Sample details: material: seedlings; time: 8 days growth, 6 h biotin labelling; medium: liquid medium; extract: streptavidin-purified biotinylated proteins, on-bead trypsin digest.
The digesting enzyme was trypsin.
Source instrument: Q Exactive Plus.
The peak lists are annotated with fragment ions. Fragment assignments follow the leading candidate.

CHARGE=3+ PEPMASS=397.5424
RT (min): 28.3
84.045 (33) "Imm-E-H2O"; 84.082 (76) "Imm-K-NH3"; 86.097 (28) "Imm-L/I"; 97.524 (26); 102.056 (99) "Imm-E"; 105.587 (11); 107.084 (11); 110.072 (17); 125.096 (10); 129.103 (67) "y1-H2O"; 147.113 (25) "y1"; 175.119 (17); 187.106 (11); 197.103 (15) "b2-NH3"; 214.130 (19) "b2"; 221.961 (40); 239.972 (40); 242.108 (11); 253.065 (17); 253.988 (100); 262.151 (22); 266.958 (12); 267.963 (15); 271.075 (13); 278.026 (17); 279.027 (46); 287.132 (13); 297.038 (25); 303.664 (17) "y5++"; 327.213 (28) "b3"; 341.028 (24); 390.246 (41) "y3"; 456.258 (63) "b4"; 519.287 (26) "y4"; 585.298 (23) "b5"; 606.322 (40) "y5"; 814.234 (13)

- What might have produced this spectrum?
  #1 GRLEESESRK (0.99)